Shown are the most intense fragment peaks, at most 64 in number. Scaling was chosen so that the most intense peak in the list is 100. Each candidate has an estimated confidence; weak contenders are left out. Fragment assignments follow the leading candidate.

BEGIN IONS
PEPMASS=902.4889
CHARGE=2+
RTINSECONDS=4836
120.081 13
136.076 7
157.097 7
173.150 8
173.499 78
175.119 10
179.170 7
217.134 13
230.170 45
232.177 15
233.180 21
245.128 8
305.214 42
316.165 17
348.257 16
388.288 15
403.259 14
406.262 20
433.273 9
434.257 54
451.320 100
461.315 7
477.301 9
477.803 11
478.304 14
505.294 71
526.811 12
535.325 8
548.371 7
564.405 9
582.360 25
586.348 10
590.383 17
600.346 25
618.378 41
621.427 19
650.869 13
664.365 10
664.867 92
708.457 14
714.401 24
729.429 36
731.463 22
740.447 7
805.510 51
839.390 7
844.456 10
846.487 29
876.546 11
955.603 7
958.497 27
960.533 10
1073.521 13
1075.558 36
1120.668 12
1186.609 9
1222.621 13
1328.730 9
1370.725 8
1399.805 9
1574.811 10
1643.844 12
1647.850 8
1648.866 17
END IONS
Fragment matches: 451.320 -> y1 +K[+304.2071], 582.360 -> y2 +M, 729.429 -> y3 +F, 844.456 -> y4 +D, 958.497 -> y5 +N, 1073.521 -> y6 +D, 1186.609 -> y7 +L, 1370.725 -> y9 +AI, 434.257 -> b1 +[+304.2071]-E, 505.294 -> b2 +A, 618.378 -> b3 +I, 731.463 -> b4 +L, 846.487 -> b5 +D, 960.533 -> b6 +N, 1075.558 -> b7 +D, 1222.621 -> b8 +F, 406.262 -> a1, 477.301 -> a2, 590.383 -> a3, 120.081 -> imm F, 305.214 -> tag ion
ID: [+304.2071]-EAILDNDFMK[+304.2071] (0.99)
Calculated mass: 1802.9734 Da
Mass error: -5.6 ppm
Intensity explained: 45%
Order taken from the database: none

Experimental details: The origin of the sample is Rattus norvegicus. Experimental condition: material: whole brain. Protease: trypsin. Spectra were acquired by HCD fragmentation; the instrument was Orbitrap Fusion.